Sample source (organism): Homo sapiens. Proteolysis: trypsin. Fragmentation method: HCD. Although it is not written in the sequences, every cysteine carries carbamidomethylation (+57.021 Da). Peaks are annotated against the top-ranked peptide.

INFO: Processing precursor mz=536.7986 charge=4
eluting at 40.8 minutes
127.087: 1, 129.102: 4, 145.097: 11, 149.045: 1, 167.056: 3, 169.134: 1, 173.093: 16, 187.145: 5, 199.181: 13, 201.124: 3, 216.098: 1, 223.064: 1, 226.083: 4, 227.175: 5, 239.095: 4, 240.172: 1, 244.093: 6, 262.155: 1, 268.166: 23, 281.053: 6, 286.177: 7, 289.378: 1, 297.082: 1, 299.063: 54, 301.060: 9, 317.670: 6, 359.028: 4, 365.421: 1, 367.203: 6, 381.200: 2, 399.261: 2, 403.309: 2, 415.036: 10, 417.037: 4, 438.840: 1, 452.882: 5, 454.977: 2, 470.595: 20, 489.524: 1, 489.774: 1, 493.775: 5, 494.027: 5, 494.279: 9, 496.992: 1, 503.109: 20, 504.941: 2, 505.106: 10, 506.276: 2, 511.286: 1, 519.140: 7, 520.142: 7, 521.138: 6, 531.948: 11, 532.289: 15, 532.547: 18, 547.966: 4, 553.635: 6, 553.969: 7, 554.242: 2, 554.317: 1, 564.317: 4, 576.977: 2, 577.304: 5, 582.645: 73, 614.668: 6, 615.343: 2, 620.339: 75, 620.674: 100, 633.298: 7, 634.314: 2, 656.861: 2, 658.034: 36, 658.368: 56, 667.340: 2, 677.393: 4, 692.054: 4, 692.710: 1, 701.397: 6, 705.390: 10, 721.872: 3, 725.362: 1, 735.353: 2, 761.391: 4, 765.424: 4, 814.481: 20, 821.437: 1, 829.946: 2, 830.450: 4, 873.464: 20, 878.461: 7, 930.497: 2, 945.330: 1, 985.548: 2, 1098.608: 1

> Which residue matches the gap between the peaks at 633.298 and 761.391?
The residue mass of lysine (K) is 128.095, which matches the gap of 128.093.

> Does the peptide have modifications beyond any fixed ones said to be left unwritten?
No.

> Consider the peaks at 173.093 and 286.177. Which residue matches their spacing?
With a residue mass of 113.084, leucine or isoleucine (L/I) matches the gap of 113.084.

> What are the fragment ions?
y5 (633.298); y6 (761.391); y6++ (381.200); y8++ (494.279); y12++ (701.397); y13++ (765.424); y14++ (829.946); y14+++ (553.635); y15++ (873.464); y15+++ (582.645); y16+++ (620.339); y17+++ (658.034); y17++++ (493.775); b2 (173.093); b3 (286.177); b4 (399.261); b6 (615.343); y14-NH3++ (821.437); b3-H2O (268.166); a2 (145.097); prec-NH3++++ (532.547); y17++++ iso1 (494.027); y14+++ iso1 (553.969); y16+++ iso1 (620.674); y17+++ iso1 (658.368)

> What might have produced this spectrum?
ATIISEQQAKSLLKNENTR (0.99)